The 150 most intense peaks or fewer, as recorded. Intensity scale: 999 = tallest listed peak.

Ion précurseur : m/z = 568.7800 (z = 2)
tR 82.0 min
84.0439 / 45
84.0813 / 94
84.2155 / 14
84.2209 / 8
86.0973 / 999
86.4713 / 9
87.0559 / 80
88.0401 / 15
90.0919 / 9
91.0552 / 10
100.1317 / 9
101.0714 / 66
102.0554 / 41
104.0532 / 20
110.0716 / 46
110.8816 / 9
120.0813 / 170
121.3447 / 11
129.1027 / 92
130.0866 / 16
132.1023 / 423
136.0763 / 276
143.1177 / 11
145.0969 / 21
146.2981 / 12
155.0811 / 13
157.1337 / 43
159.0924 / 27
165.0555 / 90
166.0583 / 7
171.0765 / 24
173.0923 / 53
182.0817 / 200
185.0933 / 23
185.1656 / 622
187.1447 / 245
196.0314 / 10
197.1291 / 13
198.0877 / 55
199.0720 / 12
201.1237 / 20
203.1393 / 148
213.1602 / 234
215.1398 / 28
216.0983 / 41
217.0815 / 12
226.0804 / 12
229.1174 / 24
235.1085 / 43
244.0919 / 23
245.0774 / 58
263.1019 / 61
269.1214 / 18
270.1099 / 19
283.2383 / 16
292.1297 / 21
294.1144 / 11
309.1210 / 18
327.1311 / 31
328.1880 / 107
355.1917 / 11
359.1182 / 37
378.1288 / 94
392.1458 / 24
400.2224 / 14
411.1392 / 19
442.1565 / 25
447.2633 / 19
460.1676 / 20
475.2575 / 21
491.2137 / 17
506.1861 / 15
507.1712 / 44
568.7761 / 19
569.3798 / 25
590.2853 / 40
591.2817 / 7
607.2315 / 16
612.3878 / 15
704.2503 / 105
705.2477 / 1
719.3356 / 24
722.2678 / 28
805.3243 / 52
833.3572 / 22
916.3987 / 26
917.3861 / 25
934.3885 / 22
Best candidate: VIDFDENTAL (99%)
Modified residues: none
Elemental formula: C50H77N11O19
Explained intensity: 66%
Protein match: Reticulocalbin-2 (RCN2, Q14257)
Protein positions: 130-139
Organism: Homo sapiens
Order not fixed by the main ion series: V1-I2, N7-T8
Identified fragments: y1 = 132.10 | y2 = 203.14 | b2 = 213.16 | b3 = 328.19 | b4 = 475.26 | b5 = 590.29 | b6 = 719.34 | y4-H2O = 400.22 | b8-H2O = 916.40 | b8-NH3 = 917.39 | a2 = 185.17 | a4 = 447.26 | precursor++ = 568.78 | int TA-CO = 145.10 | int TA-H2O = 155.08 | int TA = 173.09 | int NT-H2O = 198.09 | int ID-CO = 201.12 | int NT = 216.10 | int DE-CO = 217.08 | int ID = 229.12 | int DF-CO = 235.11 | int EN = 244.09 | int DE = 245.08 | int DF = 263.10 | int DEN = 359.12 | int DFD = 378.13 | int FDE = 392.15 | int DENT = 460.17 | int IDFD = 491.21 | int FDEN = 506.19 | int DFDE = 507.17 | imm E-H2O = 84.04 | imm L/I = 86.10 | imm N = 87.06 | imm D = 88.04 | imm E = 102.06 | imm F = 120.08

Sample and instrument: Sample organism: Homo sapiens. Sample conditions: extract: MHC class I immunoprecipitated peptides. Was there a digestion step? No, the peptides were measured without protease treatment. Tandem mass spectra were obtained on orbitrap.